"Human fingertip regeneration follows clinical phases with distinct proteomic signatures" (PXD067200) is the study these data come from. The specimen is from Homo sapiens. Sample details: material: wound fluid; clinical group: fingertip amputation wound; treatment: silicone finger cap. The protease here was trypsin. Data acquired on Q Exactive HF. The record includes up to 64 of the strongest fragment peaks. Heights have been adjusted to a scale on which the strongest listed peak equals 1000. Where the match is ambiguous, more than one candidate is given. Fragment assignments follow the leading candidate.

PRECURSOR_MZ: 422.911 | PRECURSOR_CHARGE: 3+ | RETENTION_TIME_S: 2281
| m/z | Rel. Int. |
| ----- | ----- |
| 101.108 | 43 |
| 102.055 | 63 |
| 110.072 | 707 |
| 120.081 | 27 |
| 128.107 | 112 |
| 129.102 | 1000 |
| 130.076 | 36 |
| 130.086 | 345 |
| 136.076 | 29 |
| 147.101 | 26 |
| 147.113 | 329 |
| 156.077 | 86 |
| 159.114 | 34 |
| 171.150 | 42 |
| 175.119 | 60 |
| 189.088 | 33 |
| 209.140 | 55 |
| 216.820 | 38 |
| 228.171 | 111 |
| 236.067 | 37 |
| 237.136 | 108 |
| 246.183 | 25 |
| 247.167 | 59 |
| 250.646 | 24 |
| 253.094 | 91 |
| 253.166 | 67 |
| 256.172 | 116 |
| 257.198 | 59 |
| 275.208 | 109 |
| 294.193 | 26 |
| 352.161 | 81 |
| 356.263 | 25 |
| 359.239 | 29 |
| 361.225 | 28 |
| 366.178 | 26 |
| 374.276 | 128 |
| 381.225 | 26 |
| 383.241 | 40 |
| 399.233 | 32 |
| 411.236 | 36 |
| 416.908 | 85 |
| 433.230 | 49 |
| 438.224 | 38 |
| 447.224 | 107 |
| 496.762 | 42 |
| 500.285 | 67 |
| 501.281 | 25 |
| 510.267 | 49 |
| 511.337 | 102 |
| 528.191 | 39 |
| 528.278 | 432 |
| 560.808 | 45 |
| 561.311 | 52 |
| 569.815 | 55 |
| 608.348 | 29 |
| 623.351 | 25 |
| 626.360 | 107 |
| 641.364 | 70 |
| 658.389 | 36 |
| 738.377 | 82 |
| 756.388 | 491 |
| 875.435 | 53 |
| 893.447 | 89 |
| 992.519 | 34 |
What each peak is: 129.102 = y1-H2O; 110.072 = immonium H; 756.388 = b6; 528.278 = b4; 130.086 = y1-NH3; 147.113 = y1; 374.276 = y3; 256.172 = y4++; 128.107 = a1; 228.171 = int. VK; 275.208 = y2; 237.136 = int. HV; 447.224 = b7++; 626.360 = y5; 511.337 = y4; 253.094 = int. DH; 893.447 = b7; 416.908 = precursor-H2O+++; 738.377 = b6-H2O; 352.161 = int. DHV; 641.364 = b5; 500.285 = a4; 102.055 = immonium E; 257.198 = y2-H2O; 209.140 = int. HV-CO; 875.435 = b7-H2O; 561.311 = b9++ isotope; 510.267 = b4-H2O; 560.808 = b9++; 101.108 = immonium K; 496.762 = b8++; 438.224 = b7-H2O++; 992.519 = b8; 399.233 = b3; 608.348 = y5-H2O; 361.225 = y6-H2O++; 294.193 = b2-H2O; 381.225 = b3-H2O; 366.178 = int. IDH; 356.263 = y3-H2O; 623.351 = b5-H2O
Leading candidate: [Acetyl]-LRSEIDHVKK
Confidence: 90%
Could also be: none in contention
Share of listed intensity explained: 86%
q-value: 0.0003
Residues the ladder does not order: L1-S3